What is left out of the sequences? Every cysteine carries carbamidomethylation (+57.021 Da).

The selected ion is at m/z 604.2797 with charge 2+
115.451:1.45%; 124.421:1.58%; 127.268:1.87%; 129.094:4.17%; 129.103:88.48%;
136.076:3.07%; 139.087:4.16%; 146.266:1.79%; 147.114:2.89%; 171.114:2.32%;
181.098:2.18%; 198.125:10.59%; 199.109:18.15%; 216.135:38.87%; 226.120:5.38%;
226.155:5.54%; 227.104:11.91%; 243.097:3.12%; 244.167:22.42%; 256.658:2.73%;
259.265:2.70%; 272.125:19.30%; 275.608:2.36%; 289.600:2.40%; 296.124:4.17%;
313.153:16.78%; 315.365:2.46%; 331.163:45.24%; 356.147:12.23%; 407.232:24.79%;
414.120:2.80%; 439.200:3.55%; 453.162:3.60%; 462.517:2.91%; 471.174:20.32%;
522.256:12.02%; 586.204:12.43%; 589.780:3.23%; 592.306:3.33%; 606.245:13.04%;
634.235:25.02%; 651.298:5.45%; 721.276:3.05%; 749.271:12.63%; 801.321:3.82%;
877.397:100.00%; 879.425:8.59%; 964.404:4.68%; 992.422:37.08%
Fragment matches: 147.114 (y1), 244.167 (y2), 407.232 (y3), 522.256 (y4), 651.298 (y5), 877.397 (y7), 439.200 (y7^2), 992.422 (y8), 216.135 (b2), 331.163 (b3), 801.321 (b7), 964.404 (b8), 129.103 (y1-H2O), 226.155 (y2-H2O), 198.125 (b2-H2O), 199.109 (b2-NH3), 313.153 (b3-H2O), 227.104 (int PE), 356.147 (int PEE), 471.174 (int DPEE), 634.235 (int PEEDY), 136.076 (imm Y)
Peptide matches:
1) SKDPEEDYPK - confident, 99%
Share of listed intensity explained: 80%; Backbone bonds with an ion: 7 of 9; From protein: Set1/Ash2 histone methyltransferase complex subunit ASH2 (ASH2L, Q9UBL3); Precursor neutral mass: 1206.545 Da

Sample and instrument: The sample comes from Homo sapiens. Fragmentation method: HCD.